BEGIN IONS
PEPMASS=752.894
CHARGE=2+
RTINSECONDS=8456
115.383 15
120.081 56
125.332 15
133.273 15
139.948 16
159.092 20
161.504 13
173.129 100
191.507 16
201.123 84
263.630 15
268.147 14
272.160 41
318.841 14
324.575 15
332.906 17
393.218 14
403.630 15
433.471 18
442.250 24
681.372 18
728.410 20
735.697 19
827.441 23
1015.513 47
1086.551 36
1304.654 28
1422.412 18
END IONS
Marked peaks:
| m/z | ion |
|---|---|
| 173.129 | a2+ |
| 201.123 | b2+ |
| 120.081 | Imm-F |
| 1015.513 | y9+ |
| 272.160 | b3+ |
| 1086.551 | y10+ |
| 1304.654 | y12+ |
| 827.441 | y7+ |
Match: TVAFASTFSAFLSR
Certainty: highly likely
Formula: C70H105N17O20 | Calculated mass: 1503.7722 Da | Explained intensity: 56% | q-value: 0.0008 | Protein match: Transketolase (TKTL2, A0A671USA3) | Location: 391-404 | Protein's organism: Sparus aurata | Neutral mass: 1503.773 Da | Order taken from the database: T1-V2, S6-T7, F8-R14

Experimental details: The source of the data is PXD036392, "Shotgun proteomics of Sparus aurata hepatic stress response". The sample is from Sparus aurata. Sample details: material: liver; trial: overcrowding; time: 54 days. Protease for the digest: trypsin. Instrument | Q Exactive.